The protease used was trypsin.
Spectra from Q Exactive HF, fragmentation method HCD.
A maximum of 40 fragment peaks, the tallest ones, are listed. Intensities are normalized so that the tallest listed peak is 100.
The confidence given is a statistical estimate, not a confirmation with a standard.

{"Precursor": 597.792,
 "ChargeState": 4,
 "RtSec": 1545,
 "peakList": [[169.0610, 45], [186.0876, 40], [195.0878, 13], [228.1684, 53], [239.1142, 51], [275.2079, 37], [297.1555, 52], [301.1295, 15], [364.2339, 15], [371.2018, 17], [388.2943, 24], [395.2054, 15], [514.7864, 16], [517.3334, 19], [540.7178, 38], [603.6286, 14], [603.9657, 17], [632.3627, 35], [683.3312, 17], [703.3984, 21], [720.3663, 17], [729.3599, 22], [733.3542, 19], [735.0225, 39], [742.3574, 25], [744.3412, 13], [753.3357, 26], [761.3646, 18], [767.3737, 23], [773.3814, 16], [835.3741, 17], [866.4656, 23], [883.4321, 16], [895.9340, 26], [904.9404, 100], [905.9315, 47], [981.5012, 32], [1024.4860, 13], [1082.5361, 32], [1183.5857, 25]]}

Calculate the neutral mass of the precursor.
Taking the proton mass 1.00728 off the m/z and then multiplying by 4 gives 2387.139 Da.

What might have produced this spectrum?
ANGVTHPIDYHTTDYADEIKK
Conf.: firm
Runners-up: nothing close

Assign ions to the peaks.
| m/z | ion |
|---|---|
| 169.0610 | b2-NH3 |
| 186.0876 | b2 |
| 239.1142 | internal-TH |
| 275.2079 | y2 |
| 301.1295 | internal-YH |
| 388.2943 | y3 |
| 395.2054 | internal-GVTH |
| 517.3334 | y4 |
| 603.6286 | y15+++ |
| 603.9657 | y15+++ isotope |
| 632.3627 | y5 |
| 703.3984 | y6 |
| 733.3542 | y12-H2O++ |
| 735.0225 | y19+++ |
| 742.3574 | y12++ |
| 753.3357 | b14-NH3++ |
| 866.4656 | y7 |
| 895.9340 | y15-H2O++ |
| 904.9404 | y15++ |
| 1082.5361 | y9 |
| 1183.5857 | y10 |

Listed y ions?
y2, y3, y4, y5, y6, y7, y9, y10, y12, y15 and y19.

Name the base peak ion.
That peak, m/z 904.9404, is y15++: the last 15 residues (PIDYHTTDYADEIKK), charge 2+.

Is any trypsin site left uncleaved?
The enzyme failed to cut after K20, giving a count of 1.